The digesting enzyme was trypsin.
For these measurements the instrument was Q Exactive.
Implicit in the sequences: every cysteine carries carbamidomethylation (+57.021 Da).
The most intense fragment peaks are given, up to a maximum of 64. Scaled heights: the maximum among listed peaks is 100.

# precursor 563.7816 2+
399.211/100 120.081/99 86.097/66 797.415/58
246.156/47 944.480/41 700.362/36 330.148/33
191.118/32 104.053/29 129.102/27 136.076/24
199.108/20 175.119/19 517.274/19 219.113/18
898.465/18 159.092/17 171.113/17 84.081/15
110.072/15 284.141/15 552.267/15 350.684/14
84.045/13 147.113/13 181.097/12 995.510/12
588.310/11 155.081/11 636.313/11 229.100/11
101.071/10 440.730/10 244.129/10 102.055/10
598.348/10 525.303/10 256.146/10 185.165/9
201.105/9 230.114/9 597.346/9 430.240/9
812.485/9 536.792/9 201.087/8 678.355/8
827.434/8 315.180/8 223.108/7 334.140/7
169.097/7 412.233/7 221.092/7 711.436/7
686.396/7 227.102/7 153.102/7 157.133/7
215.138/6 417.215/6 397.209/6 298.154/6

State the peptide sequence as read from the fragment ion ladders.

The neutral mass of the precursor (m/z 563.7816, 2+) is 1125.549 Da.

From the C-terminus, the y series, with water plus one proton (19.018) as its origin:
y1 175.119: +156.101 = R
y2 246.156: +71.037 = A
y? 700.362: +454.206 = unidentified residues
y? 797.415: +97.053 = P
y? 898.465: +101.050 = T
y? 995.510: +97.045 = P
Delta (MH+ - last y): 131.05 = M

b ions: N-terminus first, starting mass one proton (1.007):
b2 229.100: +228.093 = a mass that would fit D + L/I, or E + V, or M + P, or N + N
b3 330.148: +101.048 = T

These singly charged ions give only part of the sequence: MPTP<gap 454.206>AR.

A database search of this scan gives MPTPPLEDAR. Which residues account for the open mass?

Gap 454.206 -> PLED (454.206)
Total: 1125.549 Da calculated, 1125.549 Da from the precursor.

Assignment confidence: 0.99
Matched peaks:
- y(7)^2+, 399.21
- L/I immonium, 86.10
- y(7), 797.42
- y(2), 246.16
- y(6), 700.36
- b(3), 330.15
- M immonium, 104.05
- int PT, 199.11
- y(1), 175.12
- y(8), 898.47
- int PT-CO, 171.11
- int PPLED, 552.27
- y(6)^2+, 350.68
- E-H2O immonium, 84.05
- int PT-H2O, 181.10
- y(9), 995.51
- b(2), 229.10
- y(8)-H2O^2+, 440.73
- E immonium, 102.06
- a(2), 201.11